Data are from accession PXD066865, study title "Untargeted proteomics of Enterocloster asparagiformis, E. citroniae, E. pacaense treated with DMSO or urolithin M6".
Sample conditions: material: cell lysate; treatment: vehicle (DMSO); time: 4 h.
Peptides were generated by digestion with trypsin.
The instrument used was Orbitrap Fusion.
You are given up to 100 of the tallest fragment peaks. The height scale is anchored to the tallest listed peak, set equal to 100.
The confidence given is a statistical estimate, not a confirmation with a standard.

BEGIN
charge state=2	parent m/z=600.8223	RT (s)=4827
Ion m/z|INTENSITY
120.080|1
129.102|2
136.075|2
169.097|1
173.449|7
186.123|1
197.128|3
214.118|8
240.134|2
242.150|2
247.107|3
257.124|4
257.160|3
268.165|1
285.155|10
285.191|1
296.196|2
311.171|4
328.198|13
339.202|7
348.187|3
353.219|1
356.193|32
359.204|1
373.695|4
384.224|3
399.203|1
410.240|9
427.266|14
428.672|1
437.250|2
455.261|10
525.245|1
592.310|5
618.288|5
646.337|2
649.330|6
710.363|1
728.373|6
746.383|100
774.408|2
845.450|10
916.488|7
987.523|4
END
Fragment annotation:
348.187	y4
592.310	y6
649.330	y7
746.383	y8
373.695	y8^2
845.450	y9
916.488	y10
987.523	y11
214.118	b3
285.155	b4
356.193	b5
455.261	b6
129.102	y1-H2O
728.373	y8-H2O
437.250	b6-H2O
186.123	a3
257.160	a4
328.198	a5
427.266	a6
197.128	VP internal
242.150	VAA internal
268.165	AVP internal
339.202	AAVP internal
399.203	PGPF internal
120.080	F immonium
Candidates:
* GGVAAVPGPFGSGK | 0.99
Modified residues: none
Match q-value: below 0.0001